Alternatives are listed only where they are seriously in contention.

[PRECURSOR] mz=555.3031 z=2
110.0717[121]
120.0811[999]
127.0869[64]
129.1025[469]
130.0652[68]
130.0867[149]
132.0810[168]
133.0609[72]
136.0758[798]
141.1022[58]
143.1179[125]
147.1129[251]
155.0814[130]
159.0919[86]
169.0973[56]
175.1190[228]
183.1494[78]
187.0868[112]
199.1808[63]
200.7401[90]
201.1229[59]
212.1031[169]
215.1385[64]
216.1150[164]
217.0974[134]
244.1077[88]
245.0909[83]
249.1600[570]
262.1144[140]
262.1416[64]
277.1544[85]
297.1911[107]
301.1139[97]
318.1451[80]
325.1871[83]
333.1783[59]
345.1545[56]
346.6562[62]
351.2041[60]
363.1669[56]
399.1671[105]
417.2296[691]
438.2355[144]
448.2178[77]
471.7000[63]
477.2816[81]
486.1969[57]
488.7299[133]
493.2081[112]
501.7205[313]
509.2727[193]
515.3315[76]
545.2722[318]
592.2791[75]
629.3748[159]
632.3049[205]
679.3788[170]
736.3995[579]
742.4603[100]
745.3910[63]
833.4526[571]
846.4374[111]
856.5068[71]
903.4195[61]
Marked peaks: 120.0811 imm(F); 127.0869 int. PG-CO; 129.1025 y1-H2O; 130.0867 y1-NH3; 136.0758 imm(Y); 147.1129 y1; 155.0814 int. PG; 212.1031 int. PGG; 249.1600 a2; 277.1544 b2; 325.1871 int. LPGG; 351.2041 y3; 363.1669 int. ASGF; 417.2296 y9²⁺; 438.2355 y4; 509.2727 y5; 679.3788 y7; 736.3995 y8; 833.4526 y9
Rank 1: YLPGGIASGFK (prob. 0.99)
Modified residues: none; Formula: C53H80N12O14; Intensity explained: 57%; Bond coverage: 7 of 10; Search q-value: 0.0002; Organism: Tenebrio molitor; Precursor neutral mass: 1108.592 Da; Order not fixed by the main ion series: Y1-L2, G5-I6, G9-F10

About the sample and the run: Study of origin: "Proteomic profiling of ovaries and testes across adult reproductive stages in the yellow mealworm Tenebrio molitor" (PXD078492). Sampled organism(s): Tenebrio molitor. Sample conditions: material: ovary; time: 1 days post-eclosion. For digestion, trypsin was used. MS instrument: Q Exactive HF | fragmentation: HCD.